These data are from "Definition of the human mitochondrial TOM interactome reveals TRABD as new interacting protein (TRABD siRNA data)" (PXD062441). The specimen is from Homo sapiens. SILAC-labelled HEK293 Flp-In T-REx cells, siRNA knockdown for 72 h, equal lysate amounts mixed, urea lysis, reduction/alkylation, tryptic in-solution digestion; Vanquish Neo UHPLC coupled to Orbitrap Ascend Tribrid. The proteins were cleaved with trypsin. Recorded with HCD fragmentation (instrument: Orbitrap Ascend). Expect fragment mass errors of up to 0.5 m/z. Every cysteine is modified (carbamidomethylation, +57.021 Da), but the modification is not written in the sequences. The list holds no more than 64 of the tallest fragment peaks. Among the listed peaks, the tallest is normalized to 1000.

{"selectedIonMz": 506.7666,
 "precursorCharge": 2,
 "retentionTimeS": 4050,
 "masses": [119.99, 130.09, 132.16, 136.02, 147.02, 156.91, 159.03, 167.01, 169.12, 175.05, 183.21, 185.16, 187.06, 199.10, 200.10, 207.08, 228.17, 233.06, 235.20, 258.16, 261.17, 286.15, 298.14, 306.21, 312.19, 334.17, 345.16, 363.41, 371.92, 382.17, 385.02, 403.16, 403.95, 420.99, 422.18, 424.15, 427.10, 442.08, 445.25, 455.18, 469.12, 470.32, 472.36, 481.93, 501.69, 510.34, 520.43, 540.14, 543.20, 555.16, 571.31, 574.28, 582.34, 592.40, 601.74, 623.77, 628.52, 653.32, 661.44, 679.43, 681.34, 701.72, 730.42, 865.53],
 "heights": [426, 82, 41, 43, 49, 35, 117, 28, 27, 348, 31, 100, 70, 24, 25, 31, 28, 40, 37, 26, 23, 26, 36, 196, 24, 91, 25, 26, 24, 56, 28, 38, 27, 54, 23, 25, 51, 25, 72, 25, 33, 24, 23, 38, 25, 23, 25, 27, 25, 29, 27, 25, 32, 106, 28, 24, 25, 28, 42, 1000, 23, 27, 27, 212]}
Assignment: FWSFFLR[Label:13C(6)15N(4)]
Probability: 99%
Molecular formula: C47[13C]6H67N7[15N]4O9 | Monoisotopic mass: 1011.5206 Da | Error: -1.9 ppm | Explained intensity: 46% | Bonds covered: 6 of 6 | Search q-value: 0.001 | Measured neutral mass: 1011.519 Da | Residues the ladder does not order: none
Peaks accounted for: 679.43 [y5] | 865.53 [y6] | 306.21 [a2] | 159.03 [imm(W)] | 592.40 [y4] | 185.16 [y1] | 334.17 [b2] | 445.25 [y3] | 661.44 [y5-H2O] | 403.16 [b3-H2O] | 298.14 [y2]